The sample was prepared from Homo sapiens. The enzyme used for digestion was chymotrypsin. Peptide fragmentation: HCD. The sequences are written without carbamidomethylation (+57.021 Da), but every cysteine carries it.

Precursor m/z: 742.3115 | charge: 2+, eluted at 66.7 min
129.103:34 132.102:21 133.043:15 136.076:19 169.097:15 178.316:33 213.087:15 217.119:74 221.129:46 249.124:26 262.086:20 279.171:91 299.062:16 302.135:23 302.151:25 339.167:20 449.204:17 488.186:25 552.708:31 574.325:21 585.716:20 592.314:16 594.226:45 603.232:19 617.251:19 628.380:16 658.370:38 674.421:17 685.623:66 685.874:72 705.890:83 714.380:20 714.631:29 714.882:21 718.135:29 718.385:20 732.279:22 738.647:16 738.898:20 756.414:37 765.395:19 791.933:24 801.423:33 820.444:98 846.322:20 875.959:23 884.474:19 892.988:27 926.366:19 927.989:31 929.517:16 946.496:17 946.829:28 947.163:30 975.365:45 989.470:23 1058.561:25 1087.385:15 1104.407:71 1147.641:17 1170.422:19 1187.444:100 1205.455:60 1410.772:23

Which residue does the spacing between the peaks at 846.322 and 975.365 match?
A gap of 129.043 fits glutamate (E), residue mass 129.043.

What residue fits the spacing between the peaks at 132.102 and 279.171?
Here the gap is 147.069, a match for phenylalanine (F) with its residue mass of 147.068.

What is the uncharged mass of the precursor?
Take the m/z, subtract 1.00728, multiply what remains by 2, and you get 1482.608 Da.

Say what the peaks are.
* 132.10 = y1 +L
* 279.17 = y2 +F
* 262.09 = b2 +CT
* 617.25 = b5 +AFH
* 732.28 = b6 +D
* 846.32 = b7 +N
* 975.37 = b8 +E
* 488.19 = b8^2
* 1104.41 = b9 +E
* 552.71 = b9^2
* 1205.46 = b10 +T
* 603.23 = b10^2
* 1087.39 = b9-17
* 1187.44 = b10-18
* 594.23 = b10-18^2
* 133.04 = a1

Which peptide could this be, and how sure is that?
CTAFHDNEETFL - firm

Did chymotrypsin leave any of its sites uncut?
The enzyme failed to cut after F4 and F11, giving a count of 2.

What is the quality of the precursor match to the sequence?
The calculated m/z equals 742.3115; accordingly, the error equals -0.1 ppm.

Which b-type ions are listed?
b2, b5, b6, b7, b8, b9 and b10.

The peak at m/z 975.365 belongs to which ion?
Peak m/z 975.365 -> b8: the first 8 residues (CTAFHDNE), charge 1+.